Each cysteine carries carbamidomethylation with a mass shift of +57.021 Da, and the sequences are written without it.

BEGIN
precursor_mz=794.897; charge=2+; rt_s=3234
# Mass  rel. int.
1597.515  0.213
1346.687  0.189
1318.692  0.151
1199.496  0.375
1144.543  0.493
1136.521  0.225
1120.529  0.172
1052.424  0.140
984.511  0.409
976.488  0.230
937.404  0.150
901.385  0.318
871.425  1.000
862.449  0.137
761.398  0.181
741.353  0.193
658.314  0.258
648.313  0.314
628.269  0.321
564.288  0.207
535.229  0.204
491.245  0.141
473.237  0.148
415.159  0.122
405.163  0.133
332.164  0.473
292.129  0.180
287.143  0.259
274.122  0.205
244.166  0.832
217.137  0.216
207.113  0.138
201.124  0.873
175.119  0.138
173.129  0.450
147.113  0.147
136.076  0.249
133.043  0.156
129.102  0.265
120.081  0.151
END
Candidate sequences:
* SLMICLGGVNANDPK, probability 99%
Elemental formula: C66H113N19O22S2; Monoisotopic mass: 1587.7749 Da; Share of listed intensity explained: 53%; Cleavages seen: 9 of 14; Protein's organism: Schistosoma mansoni; Order not shown by the fragments: S1-L2, G7-V9, N10-A11, N12-D13
Assignments:
m/z 129.102: y1-H2O+
m/z 133.043: immonium C(cam)
m/z 147.113: y1+
m/z 173.129: a2+
m/z 201.124: b2+
m/z 244.166: y2+
m/z 274.122: internal-IC
m/z 332.164: b3+
m/z 405.163: internal-MIC
m/z 415.159: internal-NAND
m/z 473.237: y4+
m/z 658.314: y6+
m/z 871.425: y9+
m/z 984.511: y10+
m/z 1144.543: y11+
Likely co-fragmented peptide: IYTAQTGDTGQLCNTLLACER (3+, m/z 795.71): y1+ 175.119, y4+ 535.229, y5+ 648.313, y6+ 761.398, y7+ 862.449, y8+ 976.488, b11+ 1136.521

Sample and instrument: The biological material was derived from Schistosoma mansoni. The sample: material: esophageal fragment; time: adult, 45 days after mouse infection. Proteins were digested with trypsin.